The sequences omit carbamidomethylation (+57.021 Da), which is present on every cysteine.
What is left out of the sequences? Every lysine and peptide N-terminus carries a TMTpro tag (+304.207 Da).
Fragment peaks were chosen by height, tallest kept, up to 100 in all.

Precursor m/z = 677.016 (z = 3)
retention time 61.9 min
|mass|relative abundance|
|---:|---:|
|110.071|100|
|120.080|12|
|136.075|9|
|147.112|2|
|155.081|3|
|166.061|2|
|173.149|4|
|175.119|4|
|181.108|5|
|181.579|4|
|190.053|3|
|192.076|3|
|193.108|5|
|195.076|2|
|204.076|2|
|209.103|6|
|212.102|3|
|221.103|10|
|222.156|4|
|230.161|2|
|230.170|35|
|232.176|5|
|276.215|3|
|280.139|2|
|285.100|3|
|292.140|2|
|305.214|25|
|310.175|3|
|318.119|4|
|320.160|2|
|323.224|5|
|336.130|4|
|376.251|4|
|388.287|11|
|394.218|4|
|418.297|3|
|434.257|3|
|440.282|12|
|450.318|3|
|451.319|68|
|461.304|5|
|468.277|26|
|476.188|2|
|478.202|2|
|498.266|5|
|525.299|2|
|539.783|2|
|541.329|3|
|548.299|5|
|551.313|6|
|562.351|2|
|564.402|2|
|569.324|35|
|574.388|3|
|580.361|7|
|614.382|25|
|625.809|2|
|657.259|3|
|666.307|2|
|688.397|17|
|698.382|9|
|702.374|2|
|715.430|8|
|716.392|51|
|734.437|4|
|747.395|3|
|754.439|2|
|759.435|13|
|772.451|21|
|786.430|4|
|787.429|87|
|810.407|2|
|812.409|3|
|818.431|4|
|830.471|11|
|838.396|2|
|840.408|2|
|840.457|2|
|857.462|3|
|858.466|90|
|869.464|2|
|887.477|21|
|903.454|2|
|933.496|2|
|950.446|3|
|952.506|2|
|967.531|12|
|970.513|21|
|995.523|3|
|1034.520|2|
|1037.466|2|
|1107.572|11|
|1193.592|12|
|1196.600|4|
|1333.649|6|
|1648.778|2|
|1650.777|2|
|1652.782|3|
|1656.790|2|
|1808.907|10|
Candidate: YTFAAHM[Oxidation]DGTYK 99%
Modified residues: oxidation on M7
Elemental formula: C80[13C]14H139N17[15N]4O26S
Monoisotopic mass: 2028.0272 Da
Intensity explained: 75%
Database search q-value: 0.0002
Residues the ladder does not order: none
Assigned peaks: [(110.071, "imm H"), (120.080, "imm F"), (136.075, "imm Y"), (181.108, "int AH-CO"), (209.103, "int AH"), (280.139, "int AAH"), (285.100, "int HM[Oxidation]"), (305.214, "cleaved tag"), (320.160, "int TFA"), (440.282, "a1+"), (451.319, "y1+"), (468.277, "b1+"), (498.266, "b6++"), (541.329, "a2+"), (551.313, "b2-H2O+"), (569.324, "b2+"), (614.382, "y2+"), (688.397, "a3+"), (698.382, "b3-H2O+"), (715.430, "y3+"), (716.392, "b3+"), (754.439, "y4-H2O+"), (759.435, "a4+"), (772.451, "y4+"), (787.429, "b4+"), (830.471, "a5+"), (840.457, "b5-H2O+"), (858.466, "b5+"), (869.464, "y5-H2O+"), (887.477, "y5+"), (967.531, "a6+"), (970.513, "y6-CH4SO+"), (995.523, "b6+"), (1034.520, "y6+"), (1107.572, "y7-CH4SO+"), (1193.592, "b8-CH4SO+")]

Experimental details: The material is from Mus musculus. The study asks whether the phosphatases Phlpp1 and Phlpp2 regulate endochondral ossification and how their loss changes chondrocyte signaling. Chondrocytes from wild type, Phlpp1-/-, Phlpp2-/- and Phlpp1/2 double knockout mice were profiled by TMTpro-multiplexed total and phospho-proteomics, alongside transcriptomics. Sample conditions: material: chondrocytes; extract: total protein (unenriched); fraction: 10. Digested with trypsin. The mass spectrometer used for acquisition was Orbitrap Fusion Lumos.